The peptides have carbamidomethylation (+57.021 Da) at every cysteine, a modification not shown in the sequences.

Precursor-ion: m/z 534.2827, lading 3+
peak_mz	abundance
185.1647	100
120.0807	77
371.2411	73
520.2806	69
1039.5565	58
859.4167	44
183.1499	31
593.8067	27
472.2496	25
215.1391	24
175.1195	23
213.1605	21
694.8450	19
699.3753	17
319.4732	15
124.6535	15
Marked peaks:
175.1195	y1
371.2411	y3
1039.5565	y9
520.2806	y9 2+
694.8450	y12 2+
213.1605	b2
185.1647	a2
120.0807	immonium F
Candidate sequences: {"LVDSFPAQEKDPVR": 0.90}
Modifications: none
Molecular formula: C71H113N19O23
Error: +0.4 ppm
Share of listed intensity explained: 69%
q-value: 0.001
Source protein: Uncharacterized protein YggR (yggR, P52052)
Measured neutral mass: 1599.826 Da
Order not shown by the fragments: L1-V2, D3-F5, P6-D11, P12-V13

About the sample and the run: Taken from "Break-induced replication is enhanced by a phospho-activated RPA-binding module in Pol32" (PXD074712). Species in the dataset: Escherichia coli and Saccharomyces cerevisiae. Conditions of this sample: material: recombinant Trx-Pol32 RBM (aa 248-264) fusion protein expressed in E. coli; treatment: in vitro kinase reaction with TAP-tagged Cdc5. Enzyme used for proteolysis: trypsin. The instrument was Orbitrap Exploris 480, and the fragmentation method was HCD.